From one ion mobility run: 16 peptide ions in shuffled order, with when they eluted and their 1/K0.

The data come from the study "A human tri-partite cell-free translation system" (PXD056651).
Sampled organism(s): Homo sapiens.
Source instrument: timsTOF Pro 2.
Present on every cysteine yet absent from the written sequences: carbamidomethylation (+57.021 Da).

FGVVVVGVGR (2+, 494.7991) RT 68.0 min; 1/K0 = 0.790
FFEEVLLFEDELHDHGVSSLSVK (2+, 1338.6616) RT 104.0 min; 1/K0 = 1.387
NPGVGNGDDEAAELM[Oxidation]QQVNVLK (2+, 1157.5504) RT 74.6 min; 1/K0 = 1.224
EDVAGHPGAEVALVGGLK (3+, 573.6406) RT 62.6 min; 1/K0 = 0.848
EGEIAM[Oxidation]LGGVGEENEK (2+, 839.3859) RT 49.8 min; 1/K0 = 1.052
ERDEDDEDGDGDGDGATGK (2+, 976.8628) RT 9.1 min; 1/K0 = 1.051
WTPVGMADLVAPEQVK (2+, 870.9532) RT 91.2 min; 1/K0 = 1.085
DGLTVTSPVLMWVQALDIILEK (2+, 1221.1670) RT 107.7 min; 1/K0 = 1.311
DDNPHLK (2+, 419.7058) RT 10.0 min; 1/K0 = 0.759
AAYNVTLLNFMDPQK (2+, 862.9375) RT 99.8 min; 1/K0 = 1.087
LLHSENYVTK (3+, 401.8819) RT 23.2 min; 1/K0 = 0.726
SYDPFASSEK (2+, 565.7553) RT 42.4 min; 1/K0 = 0.876
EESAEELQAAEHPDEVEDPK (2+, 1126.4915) RT 42.9 min; 1/K0 = 1.248
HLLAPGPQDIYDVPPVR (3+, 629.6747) RT 76.4 min; 1/K0 = 0.952
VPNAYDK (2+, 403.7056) RT 13.1 min; 1/K0 = 0.725
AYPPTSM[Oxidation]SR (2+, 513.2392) RT 14.4 min; 1/K0 = 0.827